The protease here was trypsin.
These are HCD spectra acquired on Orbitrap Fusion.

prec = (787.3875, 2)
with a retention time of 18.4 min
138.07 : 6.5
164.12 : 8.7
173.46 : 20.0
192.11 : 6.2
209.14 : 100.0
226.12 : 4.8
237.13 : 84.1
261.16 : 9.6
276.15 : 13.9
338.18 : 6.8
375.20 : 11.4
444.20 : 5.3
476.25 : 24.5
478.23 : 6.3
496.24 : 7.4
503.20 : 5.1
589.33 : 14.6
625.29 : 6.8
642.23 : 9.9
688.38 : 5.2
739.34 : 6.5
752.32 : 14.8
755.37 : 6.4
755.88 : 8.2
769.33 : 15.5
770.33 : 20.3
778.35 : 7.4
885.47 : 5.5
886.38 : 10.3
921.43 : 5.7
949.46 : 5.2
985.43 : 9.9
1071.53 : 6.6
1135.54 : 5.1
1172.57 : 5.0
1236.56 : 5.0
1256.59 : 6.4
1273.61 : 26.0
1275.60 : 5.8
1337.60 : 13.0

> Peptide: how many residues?
The peptide has 15 residues.

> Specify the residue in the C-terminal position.
The residue is lysine (K).

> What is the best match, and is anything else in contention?
* HVTTGEGGM[Oxidation]VLTNNK - 99%

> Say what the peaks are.
a2	209.14
b2	237.13
y4	476.25
y5	589.33
y3	375.20
b9	886.38
b10	985.43
y2	261.16
b6	625.29
b3	338.18
b8	739.34
y9	949.46
y11	1135.54

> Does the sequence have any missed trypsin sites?
Zero missed sites.

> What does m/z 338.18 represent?
The peak at m/z 338.18 is the ion b3, which here means the first 3 residues (HVT), charge 1+.

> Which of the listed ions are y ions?
y2, y3, y4, y5, y9 and y11.